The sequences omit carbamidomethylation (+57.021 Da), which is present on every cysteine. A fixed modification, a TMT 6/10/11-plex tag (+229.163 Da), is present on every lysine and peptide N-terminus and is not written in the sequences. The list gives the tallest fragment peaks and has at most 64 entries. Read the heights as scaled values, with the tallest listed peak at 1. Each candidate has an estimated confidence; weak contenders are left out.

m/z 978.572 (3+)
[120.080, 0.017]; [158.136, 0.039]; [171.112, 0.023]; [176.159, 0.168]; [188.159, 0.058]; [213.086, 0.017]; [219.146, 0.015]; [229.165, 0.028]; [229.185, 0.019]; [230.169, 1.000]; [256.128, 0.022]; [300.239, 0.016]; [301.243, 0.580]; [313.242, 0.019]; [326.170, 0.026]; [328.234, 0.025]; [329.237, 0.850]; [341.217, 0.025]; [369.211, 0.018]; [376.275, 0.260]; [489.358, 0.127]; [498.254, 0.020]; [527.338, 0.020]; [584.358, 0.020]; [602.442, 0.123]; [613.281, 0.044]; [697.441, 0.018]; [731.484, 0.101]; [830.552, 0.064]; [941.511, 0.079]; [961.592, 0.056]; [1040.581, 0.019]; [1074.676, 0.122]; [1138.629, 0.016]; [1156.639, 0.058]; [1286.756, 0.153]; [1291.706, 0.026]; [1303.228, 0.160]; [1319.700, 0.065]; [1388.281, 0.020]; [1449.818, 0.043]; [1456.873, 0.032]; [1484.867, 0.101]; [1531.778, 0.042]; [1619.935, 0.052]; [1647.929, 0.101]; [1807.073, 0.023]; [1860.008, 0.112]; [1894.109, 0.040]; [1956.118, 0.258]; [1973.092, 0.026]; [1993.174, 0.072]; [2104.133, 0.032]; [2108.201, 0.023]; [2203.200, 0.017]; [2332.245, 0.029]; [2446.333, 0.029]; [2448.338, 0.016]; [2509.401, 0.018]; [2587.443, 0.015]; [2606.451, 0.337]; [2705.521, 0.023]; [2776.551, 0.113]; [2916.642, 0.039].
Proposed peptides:
1) VPTGLEDVSKYPDLMVELLK - 99%
Theoretical neutral mass: 2932.6804 Da; Share of listed intensity explained: 76%; From protein: Dipeptidase (NEMVEDRAFT_v1g171453, A7SK00); Residues: 325-344; Organism: Nematostella vectensis; Measured neutral mass: 2932.694 Da; Residues whose order the peaks leave open: P2-T3, P12-D13
Fragment matches: 171.112 = GL internal, 213.086 = PD internal, 230.169 = whole tag, 256.128 = PTG internal, 301.243 = a1, 326.170 = PDL internal, 329.237 = b1, 369.211 = PTGL internal, 376.275 = y1, 489.358 = y2, 498.254 = PTGLE internal, 527.338 = b3, 584.358 = b4, 602.442 = y3, 613.281 = PTGLED internal, 697.441 = b5, 731.484 = y4, 830.552 = y5, 941.511 = b7, 961.592 = y6, 1040.581 = b8, 1074.676 = y7, 1286.756 = y9, 1303.228 = y19^2, 1449.818 = y10, 1456.873 = a10, 1484.867 = b10, 1619.935 = a11, 1647.929 = b11, 1807.073 = y11, 1860.008 = b13, 1894.109 = y12, 1973.092 = b14, 1993.174 = y13, 2104.133 = b15, 2108.201 = y14, 2203.200 = b16, 2332.245 = b17, 2587.443 = y19-H2O

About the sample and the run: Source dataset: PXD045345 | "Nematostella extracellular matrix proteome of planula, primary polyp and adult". Sampled organism(s): Nematostella vectensis. The sample: material: decellularized mesoglea (extracellular matrix). Digestion enzyme: trypsin. Mass spectrometer: Q Exactive.